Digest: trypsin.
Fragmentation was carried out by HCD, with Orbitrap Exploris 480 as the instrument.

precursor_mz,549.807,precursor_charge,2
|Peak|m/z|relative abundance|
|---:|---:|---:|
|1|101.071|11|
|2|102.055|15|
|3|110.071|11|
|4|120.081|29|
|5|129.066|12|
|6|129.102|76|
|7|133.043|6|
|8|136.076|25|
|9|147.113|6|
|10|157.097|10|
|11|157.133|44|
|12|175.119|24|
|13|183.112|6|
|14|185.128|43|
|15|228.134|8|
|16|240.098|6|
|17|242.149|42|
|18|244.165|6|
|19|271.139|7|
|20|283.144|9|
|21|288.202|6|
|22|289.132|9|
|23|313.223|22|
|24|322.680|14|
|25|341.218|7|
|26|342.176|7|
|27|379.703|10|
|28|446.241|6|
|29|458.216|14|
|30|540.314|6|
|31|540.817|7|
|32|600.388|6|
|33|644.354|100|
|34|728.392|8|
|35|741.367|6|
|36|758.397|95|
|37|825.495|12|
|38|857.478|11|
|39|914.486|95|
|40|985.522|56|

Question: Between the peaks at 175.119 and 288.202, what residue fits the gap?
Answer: Measured gap 113.083 versus residue mass 113.084: a match to leucine or isoleucine (L/I).

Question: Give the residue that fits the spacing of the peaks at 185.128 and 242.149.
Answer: The gap is 57.021, which matches glycine (G), residue mass 57.021.

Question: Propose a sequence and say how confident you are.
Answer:
* IAGVNPC(+57.02)VIR, near certain, 99%

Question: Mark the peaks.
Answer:
| m/z | ion |
|---|---|
| 175.119 | y1 |
| 288.202 | y2 |
| 644.354 | y5 |
| 322.680 | y5^2+ |
| 758.397 | y6 |
| 379.703 | y6^2+ |
| 914.486 | y8 |
| 985.522 | y9 |
| 185.128 | b2 |
| 242.149 | b3 |
| 341.218 | b4 |
| 741.367 | y6-17 |
| 157.133 | a2 |
| 313.223 | a4 |
| 101.071 | internal AG-28 |
| 129.066 | internal AG |
| 129.102 | internal GV-28 |
| 157.097 | internal GV |
| 228.134 | internal AGV |
| 271.139 | internal GVN |
| 342.176 | internal AGVN |
| 133.043 | imm C(cam) |